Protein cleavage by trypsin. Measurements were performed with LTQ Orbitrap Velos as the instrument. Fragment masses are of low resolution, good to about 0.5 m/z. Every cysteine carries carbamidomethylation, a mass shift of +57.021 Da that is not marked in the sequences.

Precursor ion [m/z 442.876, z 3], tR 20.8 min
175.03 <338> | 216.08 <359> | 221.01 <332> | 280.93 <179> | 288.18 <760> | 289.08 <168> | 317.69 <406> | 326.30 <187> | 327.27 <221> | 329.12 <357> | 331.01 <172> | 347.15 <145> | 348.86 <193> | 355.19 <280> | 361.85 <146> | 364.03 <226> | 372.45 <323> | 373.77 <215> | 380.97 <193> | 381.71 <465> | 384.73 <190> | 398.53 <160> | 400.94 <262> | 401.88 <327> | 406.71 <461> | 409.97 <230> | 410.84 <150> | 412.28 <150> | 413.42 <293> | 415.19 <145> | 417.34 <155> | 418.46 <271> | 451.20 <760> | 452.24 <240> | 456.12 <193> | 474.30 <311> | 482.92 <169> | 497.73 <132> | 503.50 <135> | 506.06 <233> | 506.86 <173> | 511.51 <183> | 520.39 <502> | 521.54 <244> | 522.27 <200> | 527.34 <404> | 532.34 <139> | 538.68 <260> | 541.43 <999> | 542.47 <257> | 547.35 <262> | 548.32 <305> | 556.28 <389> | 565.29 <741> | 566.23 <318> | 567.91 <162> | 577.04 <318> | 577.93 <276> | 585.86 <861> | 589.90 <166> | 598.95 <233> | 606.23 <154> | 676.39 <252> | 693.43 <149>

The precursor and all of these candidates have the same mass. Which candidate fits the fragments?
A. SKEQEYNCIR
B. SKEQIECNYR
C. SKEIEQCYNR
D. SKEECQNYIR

D = SKEECQNYIR. How many b and y ions match? 6 for A, 6 for B, 6 for C and 13 for D.

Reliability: 99%
Fragment assignments: 175.03: y1+ +R; 288.18: y2+ +I; 451.20: y3+ +Y; 565.29: y4+ +N; 693.43: y5+ +Q; 347.15: y5++; 556.28: y8++ +EEC; 216.08: b2+ +SK; 474.30: b4+ +EE; 317.69: b5++ +C; 381.71: b6++ +Q; 520.39: b8++ +NY; 577.04: b9++ +I; 452.24: y3+ 13C; 566.23: y4+ 13C